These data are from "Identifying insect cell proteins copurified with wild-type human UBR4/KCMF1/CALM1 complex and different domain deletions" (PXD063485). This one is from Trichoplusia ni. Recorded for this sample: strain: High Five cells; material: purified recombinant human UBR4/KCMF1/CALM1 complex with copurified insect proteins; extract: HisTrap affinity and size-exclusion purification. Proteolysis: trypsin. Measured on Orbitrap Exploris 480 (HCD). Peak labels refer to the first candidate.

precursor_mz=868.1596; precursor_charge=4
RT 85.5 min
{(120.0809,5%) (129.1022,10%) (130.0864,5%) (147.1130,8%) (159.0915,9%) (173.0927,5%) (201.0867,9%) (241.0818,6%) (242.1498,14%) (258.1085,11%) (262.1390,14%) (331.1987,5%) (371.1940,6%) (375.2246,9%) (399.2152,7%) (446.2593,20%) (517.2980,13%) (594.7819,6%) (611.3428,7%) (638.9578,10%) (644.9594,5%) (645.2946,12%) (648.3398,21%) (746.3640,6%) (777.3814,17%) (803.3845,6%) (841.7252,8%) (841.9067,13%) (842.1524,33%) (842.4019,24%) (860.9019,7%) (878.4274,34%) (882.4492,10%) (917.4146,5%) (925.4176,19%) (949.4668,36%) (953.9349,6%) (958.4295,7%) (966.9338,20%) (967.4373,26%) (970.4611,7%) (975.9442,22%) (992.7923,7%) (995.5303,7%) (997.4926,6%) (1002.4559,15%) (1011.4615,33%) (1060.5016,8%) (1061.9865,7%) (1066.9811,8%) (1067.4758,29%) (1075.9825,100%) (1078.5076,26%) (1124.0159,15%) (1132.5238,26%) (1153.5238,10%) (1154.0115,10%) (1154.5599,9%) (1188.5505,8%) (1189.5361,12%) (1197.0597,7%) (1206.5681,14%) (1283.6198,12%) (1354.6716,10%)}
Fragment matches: 129.1022 (y1-H2O) | 130.0864 (y1-NH3) | 147.1130 (y1) | 173.0927 (int. TA) | 201.0867 (int. EA) | 241.0818 (b2-NH3) | 242.1498 (int. LQ) | 258.1085 (b2) | 262.1390 (y2) | 371.1940 (int. ELQ) | 375.2246 (y3) | 446.2593 (y4) | 517.2980 (y5) | 594.7819 (y11-H2O++) | 648.3398 (y6) | 746.3640 (b13++) | 777.3814 (y7) | 803.3845 (b14++) | 860.9019 (b15++) | 878.4274 (y8) | 925.4176 (b16++) | 949.4668 (y9) | 966.9338 (b17-H2O++) | 967.4373 (b17-NH3++) | 970.4611 (b8) | 975.9442 (b17++) | 1002.4559 (b18-H2O++) | 1011.4615 (b18++) | 1060.5016 (y10-H2O) | 1066.9811 (b19-H2O++) | 1067.4758 (b19-NH3++) | 1075.9825 (b19++) | 1078.5076 (y10) | 1124.0159 (b20-NH3++) | 1132.5238 (b20++) | 1188.5505 (y11-H2O) | 1189.5361 (y11-NH3) | 1206.5681 (y11) | 1283.6198 (b11) | 1354.6716 (b12)
Peptide candidates:
1. QEVREAQEALEAHNDETAELQEATEMAALDK, 98%
Mods: none
Chemical formula: C142H229N41O58S
Share of listed intensity explained: 75%
Backbone bonds with an ion: 22 of 30
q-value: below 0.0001
Protein match: Dynactin subunit 1 (LOC113492373, A0A7E5VBP3)
Position in protein: 276-306
Taxon: Trichoplusia ni